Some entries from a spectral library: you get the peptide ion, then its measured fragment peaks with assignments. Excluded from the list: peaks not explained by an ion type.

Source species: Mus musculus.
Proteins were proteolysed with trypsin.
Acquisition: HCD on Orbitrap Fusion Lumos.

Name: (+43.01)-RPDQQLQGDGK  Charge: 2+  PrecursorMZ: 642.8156
129.102	20	y1-H2O
130.086	5	y1-NH3
147.113	12	y1
186.124	12	y2-H2O
187.107	4	y2-NH3
200.114	37	b1
204.134	70	y2
242.150	4	internal QL
319.162	9	y3
341.145	3	internal PDQ
376.182	33	y4
395.169	6	b3-NH3
412.194	25	b3
487.215	9	y5-NH3
504.241	10	y5
540.256	6	b4
543.266	8	y10^2
617.328	8	y6
633.824	22	p-H2O^2
634.306	100	p-NH3^2
640.317	5	a5
668.312	17	b5
753.397	11	a6
764.366	6	b6-NH3
781.399	20	b6
856.416	9	y8-NH3
873.450	12	y8
881.456	4	a7
892.419	5	b7-NH3
909.456	25	b7
966.477	7	b8
1064.475	19	b9-NH3
1067.512	3	y10-H2O
1068.510	5	y10-NH3
1081.500	43	b9
1085.529	20	y10
1121.501	5	b10-NH3
1138.521	10	b10
1139.527	10	b10 isotope
Conf.: fairly high

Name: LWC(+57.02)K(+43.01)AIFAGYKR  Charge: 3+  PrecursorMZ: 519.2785
120.081	36	imm F
133.043	10	imm C(cam)
136.075	19	imm Y
159.091	31	imm W
175.118	20	y1
262.153	14	y4^2
272.176	53	a2
297.670	7	y5^2
300.170	34	b2
371.206	17	y6^2
463.268	17	y8^2
523.300	48	y4
540.301	8	y9-NH3^2
548.817	12	y9^2
594.337	79	y5
620.316	40	y10-NH3^2
628.831	46	y10^2
682.361	42	b11-H2O^2
702.341	13	b5
713.368	8	y11-NH3^2
713.865	11	y11-NH3^2 isotope
721.875	40	y11^2
741.405	100	y6
854.490	34	y7
925.526	56	y8
1079.609	8	y9-NH3
Conf.: fairly high